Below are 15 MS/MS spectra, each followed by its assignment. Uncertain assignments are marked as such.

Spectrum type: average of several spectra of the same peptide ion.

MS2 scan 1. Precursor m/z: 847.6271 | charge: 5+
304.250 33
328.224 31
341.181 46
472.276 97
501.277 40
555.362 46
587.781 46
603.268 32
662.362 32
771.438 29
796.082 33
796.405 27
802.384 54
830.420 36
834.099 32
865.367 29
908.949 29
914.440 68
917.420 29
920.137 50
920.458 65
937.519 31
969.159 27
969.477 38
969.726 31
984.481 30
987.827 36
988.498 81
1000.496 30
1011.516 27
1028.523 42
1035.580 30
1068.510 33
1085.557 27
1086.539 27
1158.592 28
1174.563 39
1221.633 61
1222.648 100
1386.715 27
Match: LPTPWGDFLM(ox)VGFEELATGHDHVALVYGDISGHTPVLAR
Reliability: 0.60
Other possibilities: other (0.40)
Interpreted peaks:
ion	m/z
y5+	555.362
y23+++	796.082
y23+++ isotope	796.405
b8+	914.440
y9+	937.519
y28+++	987.827
b10+	1174.563
y12+	1222.648

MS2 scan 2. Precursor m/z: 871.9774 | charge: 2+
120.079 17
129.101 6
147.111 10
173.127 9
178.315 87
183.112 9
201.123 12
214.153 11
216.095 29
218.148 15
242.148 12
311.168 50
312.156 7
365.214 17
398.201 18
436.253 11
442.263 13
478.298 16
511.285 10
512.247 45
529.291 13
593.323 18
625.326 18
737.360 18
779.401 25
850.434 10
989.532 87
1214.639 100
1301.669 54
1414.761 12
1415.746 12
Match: LSQLSPQPLWDIFAK
Reliability: 0.99
Bond coverage: 11 of 14 | Protein: Cytosol non-specific dipeptidase (pepD, P15288)
Interpreted peaks:
ion	m/z
F immonium	120.079
y1-H2O+	129.101
y1+	147.111
a2+	173.127
b2-H2O+	183.112
b2+	201.123
internal-QL-CO	214.153
internal-SQ	216.095
y2+	218.148
internal-QL	242.148
b3-H2O+	311.168
b3-NH3+	312.156
y3+	365.214
internal-PQPL	436.253
b4+	442.263
y4+	478.298
b5-H2O+	511.285
internal-PLWD	512.247
b5+	529.291
y5+	593.323
internal-PLWDI	625.326
internal-PQPLWD	737.360
y6+	779.401
y8+	989.532
y10+	1214.639
y11+	1301.669
y12+	1414.761
y12+ isotope	1415.746

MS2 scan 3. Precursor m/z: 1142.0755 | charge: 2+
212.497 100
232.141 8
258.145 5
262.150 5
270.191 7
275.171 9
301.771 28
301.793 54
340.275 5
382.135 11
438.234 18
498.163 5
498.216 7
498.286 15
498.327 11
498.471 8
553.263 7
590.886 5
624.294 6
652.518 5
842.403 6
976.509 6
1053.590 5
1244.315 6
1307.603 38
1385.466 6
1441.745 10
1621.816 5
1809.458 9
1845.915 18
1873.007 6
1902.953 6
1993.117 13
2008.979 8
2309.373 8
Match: LRPSGAAGMLVTSAEAFADYQK
Reliability: 0.90
Bond coverage: 7 of 21 | Protein: Bifunctional glutamine synthetase adenylyltransferase/adenylyl-removing enzyme (glnE, P30870)
Interpreted peaks:
ion	m/z
y2-NH3+	258.145
b2+	270.191
y2+	275.171
y3+	438.234
y4+	553.263
y5+	624.294
y7+	842.403
b11+	1053.590
b15+	1441.745
b19+	1845.915
b20+	2008.979

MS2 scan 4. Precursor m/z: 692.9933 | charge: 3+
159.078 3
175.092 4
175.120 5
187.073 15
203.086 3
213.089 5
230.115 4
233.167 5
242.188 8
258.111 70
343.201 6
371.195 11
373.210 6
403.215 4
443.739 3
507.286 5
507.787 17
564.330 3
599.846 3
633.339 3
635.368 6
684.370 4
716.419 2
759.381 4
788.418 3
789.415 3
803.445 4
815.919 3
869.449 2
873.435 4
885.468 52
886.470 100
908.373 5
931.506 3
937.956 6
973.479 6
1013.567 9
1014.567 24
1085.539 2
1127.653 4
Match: MAEDLTEYLEEHGERVR
Reliability: 0.90
Bond coverage: 6 of 16 | Protein: UvrABC system protein B (uvrB, P0A8F8)
Interpreted peaks:
ion	m/z
a2+	175.092
y1+	175.120
b2+	203.086
y12++	759.381
y13++	815.919
y14++	873.435
y15++	937.956
y16++	973.479

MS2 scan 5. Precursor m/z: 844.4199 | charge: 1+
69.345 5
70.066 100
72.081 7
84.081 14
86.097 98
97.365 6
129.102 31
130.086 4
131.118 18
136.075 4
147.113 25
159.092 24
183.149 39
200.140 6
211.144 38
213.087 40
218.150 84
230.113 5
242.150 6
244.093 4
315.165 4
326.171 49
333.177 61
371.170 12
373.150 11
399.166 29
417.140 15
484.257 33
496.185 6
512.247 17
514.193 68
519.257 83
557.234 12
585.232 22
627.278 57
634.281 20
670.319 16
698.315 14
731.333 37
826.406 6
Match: LPDWDAK
Reliability: 0.99
Bond coverage: 6 of 6 | Protein: Energy-dependent translational throttle protein EttA (ettA, P0A9W3)
Interpreted peaks:
ion	m/z
P immonium	70.066
K-NH3 immonium	84.081
L/I immonium	86.097
y1-H2O+	129.102
y1+	147.113
W immonium	159.092
a2+	183.149
y2-H2O+	200.140
b2+	211.144
internal-PD	213.087
y2+	218.150
y3-H2O+	315.165
b3+	326.171
y3+	333.177
internal-WDA	373.150
internal-PDW	399.166
internal-DWD	417.140
a4+	484.257
b4+	512.247
internal-PDWD	514.193
y4+	519.257
internal-PDWDA	585.232
b5+	627.278
y5+	634.281
a6+	670.319
b6+	698.315
y6+	731.333
precursor-H2O+	826.406

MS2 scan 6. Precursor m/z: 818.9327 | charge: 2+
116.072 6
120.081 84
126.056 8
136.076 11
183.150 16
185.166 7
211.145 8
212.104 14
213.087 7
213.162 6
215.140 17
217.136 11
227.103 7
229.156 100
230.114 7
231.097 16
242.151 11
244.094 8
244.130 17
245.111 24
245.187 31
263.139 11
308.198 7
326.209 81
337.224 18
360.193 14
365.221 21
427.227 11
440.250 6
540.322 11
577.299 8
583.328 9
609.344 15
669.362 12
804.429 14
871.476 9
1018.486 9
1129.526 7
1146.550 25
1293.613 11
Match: LQGQIESFDQFVIL
Reliability: 0.99
Bond coverage: 8 of 13 | Protein: RNA-binding protein Hfq (hfq, P0A6X3)
Interpreted peaks:
ion	m/z
F immonium	120.081
b2+	242.151
y2+	245.187
b4+	427.227
b5+	540.322
b6+	669.362
b9+	1018.486
b10-NH3+	1129.526
b10+	1146.550
b11+	1293.613

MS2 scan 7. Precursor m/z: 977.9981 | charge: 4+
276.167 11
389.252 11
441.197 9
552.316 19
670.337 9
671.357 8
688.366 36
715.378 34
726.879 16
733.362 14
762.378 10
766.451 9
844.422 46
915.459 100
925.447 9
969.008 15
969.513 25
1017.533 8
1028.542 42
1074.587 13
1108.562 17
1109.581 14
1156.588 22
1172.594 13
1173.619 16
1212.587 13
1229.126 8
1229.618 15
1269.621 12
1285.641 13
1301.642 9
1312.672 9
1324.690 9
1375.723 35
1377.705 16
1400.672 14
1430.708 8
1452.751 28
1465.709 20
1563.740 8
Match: LPASILVHENSYQPLDKGALAQYDEQLAEYYLTR
Reliability: 0.90
Bond coverage: 15 of 33 | Protein: Oxygen-insensitive NADPH nitroreductase (nfsA, P17117)
Interpreted peaks:
ion	m/z
y2+	276.167
y3+	389.252
y4+	552.316
y5+	715.378
b13++	726.879
y6+	844.422
y7+	915.459
b19++	1017.533
y8+	1028.542
b10+	1074.587
y9+	1156.588
b22++	1173.619
y21++	1229.126
y21++ isotope	1229.618
y10+	1285.641
b24++	1312.672
b12+	1324.690
y11+	1400.672
b13+	1452.751
y12+	1563.740

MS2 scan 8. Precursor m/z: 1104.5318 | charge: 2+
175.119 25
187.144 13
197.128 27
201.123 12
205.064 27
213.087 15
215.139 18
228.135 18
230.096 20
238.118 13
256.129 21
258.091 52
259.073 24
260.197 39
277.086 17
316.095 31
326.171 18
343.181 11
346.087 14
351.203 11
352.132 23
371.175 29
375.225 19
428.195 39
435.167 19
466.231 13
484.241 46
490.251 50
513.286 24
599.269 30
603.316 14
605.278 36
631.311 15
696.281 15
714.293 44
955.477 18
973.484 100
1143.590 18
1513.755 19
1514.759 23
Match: LTEM(ox)GFPC(cam)IGLPGTIDN(deam)DIK
Reliability: 0.90
Bond coverage: 8 of 19 | Protein: ATP-dependent 6-phosphofructokinase isozyme 1 (pfkA, P0A796)
Interpreted peaks:
ion	m/z
a2+	187.144
b2-H2O+	197.128
b2+	215.139
internal-PGT-H2O	238.118
internal-PGT	256.129
y2+	260.197
b3-H2O+	326.171
internal-DN(deam)D	346.087
internal-M(ox)GF	352.132
internal-PC(cam)I	371.175
y3+	375.225
internal-PC(cam)IG	428.195
b5-CH4SO+	484.241
y4+	490.251
internal-PGTIDN(deam)	599.269
y5+	605.278
b6-CH4SO+	631.311
y9-H2O+	955.477
y9+	973.484
y11+	1143.590
y14+	1513.755
y14+ isotope	1514.759

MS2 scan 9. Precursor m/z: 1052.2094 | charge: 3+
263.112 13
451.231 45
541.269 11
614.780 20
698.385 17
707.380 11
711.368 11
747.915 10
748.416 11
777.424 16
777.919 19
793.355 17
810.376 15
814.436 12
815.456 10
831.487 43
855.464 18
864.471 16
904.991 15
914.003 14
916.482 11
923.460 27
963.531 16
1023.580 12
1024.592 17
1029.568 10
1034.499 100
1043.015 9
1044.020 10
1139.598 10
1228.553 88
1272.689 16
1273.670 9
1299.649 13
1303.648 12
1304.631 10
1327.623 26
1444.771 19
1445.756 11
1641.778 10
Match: LVHRDPLPGAQQTVN(deam)TAVPPSLSAHC(cam)LKM(ox)
Reliability: 0.60
Other possibilities: other (0.40)
Interpreted peaks:
ion	m/z
b13-H2O++	698.385
b13++	707.380
y6-CH4SO+	711.368
b14-H2O++	747.915
b14-NH3++	748.416
b15++	814.436
b7+	831.487

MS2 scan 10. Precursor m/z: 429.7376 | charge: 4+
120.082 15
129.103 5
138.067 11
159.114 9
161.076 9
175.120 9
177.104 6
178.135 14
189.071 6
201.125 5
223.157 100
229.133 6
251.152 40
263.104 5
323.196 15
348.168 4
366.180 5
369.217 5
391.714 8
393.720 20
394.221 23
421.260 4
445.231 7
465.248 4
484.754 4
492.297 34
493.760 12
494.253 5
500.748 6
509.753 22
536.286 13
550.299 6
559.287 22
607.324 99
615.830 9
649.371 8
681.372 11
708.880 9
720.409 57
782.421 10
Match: LSVSVLVEEDGKRER
Reliability: 0.99
Bond coverage: 8 of 14 | Protein: Metalloprotease TldD (tldD, P0AGG8)
Interpreted peaks:
ion	m/z
y1+	175.120
b2+	201.125
y5++	323.196
b4-H2O+	369.217
y7++	445.231
y8-H2O++	500.748
y8++	509.753
y9++	559.287
y10++	615.830
y12++	708.880

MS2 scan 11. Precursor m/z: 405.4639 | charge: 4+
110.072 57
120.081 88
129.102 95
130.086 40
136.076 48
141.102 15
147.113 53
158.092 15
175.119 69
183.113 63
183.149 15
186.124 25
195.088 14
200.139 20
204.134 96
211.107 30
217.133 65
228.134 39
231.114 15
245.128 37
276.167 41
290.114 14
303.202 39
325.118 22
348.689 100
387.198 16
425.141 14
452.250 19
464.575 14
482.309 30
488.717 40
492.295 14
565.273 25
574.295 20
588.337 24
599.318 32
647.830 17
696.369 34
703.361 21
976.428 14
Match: LNPFIGHHN(deam)GDIVGK
Reliability: 0.99
Bond coverage: 8 of 14 | Protein: Aspartate ammonia-lyase (aspA, P0AC38)
Interpreted peaks:
ion	m/z
H immonium	110.072
F immonium	120.081
y1-H2O+	129.102
y1-NH3+	130.086
y1+	147.113
y2-H2O+	186.124
internal-GH	195.088
a2+	200.139
y2+	204.134
b2-NH3+	211.107
internal-PF-CO	217.133
b2+	228.134
internal-PF	245.128
y3+	303.202
internal-HN(deam)GD	425.141
y13+++	464.575
y11++	574.295
y6+	588.337
y12++	647.830
y7+	703.361

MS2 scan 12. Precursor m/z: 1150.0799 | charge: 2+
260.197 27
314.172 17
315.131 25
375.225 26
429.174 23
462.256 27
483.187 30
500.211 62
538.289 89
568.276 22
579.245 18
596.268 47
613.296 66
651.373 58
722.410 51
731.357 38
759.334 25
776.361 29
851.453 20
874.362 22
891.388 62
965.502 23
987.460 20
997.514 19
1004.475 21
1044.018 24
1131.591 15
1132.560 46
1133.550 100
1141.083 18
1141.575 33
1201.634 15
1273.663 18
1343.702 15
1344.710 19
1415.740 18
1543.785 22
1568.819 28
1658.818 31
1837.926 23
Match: LVN(deam)TNVDQAAAASGRVPGDSEVK
Reliability: 0.45
Other possibilities: LVNTN(deam)VDQAAAASGRVPGDSEVK (0.30); LVNTNVDQ(deam)AAAASGRVPGDSEVK (0.15)
The peaks do not settle the modification site.
Protein: Protein translocase subunit SecD (secD, P0AG90)
Interpreted peaks for the leading candidate:
ion	m/z
internal-DQA	315.131
y3+	375.225
y4+	462.256
y7+	731.357
y21++	1044.018
precursor-H2O++	1141.083
precursor-NH3++	1141.575
y12+	1201.634
y14+	1343.702
y14+ isotope	1344.710
b16+	1568.819
b19+	1837.926

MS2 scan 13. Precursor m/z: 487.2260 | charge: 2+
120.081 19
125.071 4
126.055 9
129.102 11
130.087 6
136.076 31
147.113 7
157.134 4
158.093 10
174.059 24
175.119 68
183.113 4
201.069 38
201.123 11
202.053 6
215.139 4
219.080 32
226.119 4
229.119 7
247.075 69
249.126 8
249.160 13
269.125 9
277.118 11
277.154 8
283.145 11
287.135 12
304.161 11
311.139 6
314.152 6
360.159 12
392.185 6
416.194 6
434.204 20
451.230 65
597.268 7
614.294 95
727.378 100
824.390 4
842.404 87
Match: MDLYFER
Reliability: 0.99
Bond coverage: 6 of 6 | Protein: DNA polymerase I (polA, P00582)
Interpreted peaks:
ion	m/z
F immonium	120.081
Y immonium	136.076
y1-NH3+	158.093
y1+	175.119
internal-DL-CO	201.123
a2+	219.080
internal-DL	229.119
b2+	247.075
internal-FE-CO	249.126
internal-LY-CO	249.160
internal-FE	277.118
internal-LY	277.154
internal-YF-CO	283.145
y2-NH3+	287.135
y2+	304.161
internal-YF	311.139
b3+	360.159
internal-DLY	392.185
y3-NH3+	434.204
y3+	451.230
y4-NH3+	597.268
y4+	614.294
y5+	727.378
y6-H2O+	824.390
y6+	842.404

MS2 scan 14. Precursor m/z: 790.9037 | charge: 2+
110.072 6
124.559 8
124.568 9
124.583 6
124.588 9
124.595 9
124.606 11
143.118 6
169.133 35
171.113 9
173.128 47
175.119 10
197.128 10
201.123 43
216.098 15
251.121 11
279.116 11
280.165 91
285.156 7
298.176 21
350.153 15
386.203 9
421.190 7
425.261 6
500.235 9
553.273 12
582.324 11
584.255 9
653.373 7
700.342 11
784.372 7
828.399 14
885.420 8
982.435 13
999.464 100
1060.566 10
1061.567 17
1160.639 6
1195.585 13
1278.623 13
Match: MFAAVGN(deam)HVVELHR
Reliability: 0.90
Bond coverage: 6 of 13 | Protein: Ribosomal small subunit pseudouridine synthase A (rsuA, P0AA43)
Interpreted peaks:
ion	m/z
H immonium	110.072
y1+	175.119
a2+	251.121
b2+	279.116
b3+	350.153
b4+	421.190
y3+	425.261
y5+	653.373

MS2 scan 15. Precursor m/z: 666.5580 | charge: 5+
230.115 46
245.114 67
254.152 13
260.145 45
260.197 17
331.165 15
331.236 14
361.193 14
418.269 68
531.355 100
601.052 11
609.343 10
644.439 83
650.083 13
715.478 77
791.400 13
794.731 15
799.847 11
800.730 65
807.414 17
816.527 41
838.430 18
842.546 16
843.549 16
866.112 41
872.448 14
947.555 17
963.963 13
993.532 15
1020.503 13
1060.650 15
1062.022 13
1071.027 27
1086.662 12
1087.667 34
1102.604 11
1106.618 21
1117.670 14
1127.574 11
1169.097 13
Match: MKTLGEFIVEKQHEFSHATGELTALLSAIK
Reliability: 0.90
Bond coverage: 11 of 29 | Protein: Fructose-1,6-bisphosphatase class 1 (fbp, P0A993)
Interpreted peaks:
ion	m/z
internal-ATG	230.115
b2+	260.145
y2+	260.197
y3+	331.236
b3+	361.193
y4+	418.269
y5+	531.355
y6+	644.439
y7+	715.478
b21+++	800.730
b7+	807.414
y8+	816.527
b22+++	838.430

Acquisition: Sample from Escherichia coli. The technique used to fragment the peptides was HCD.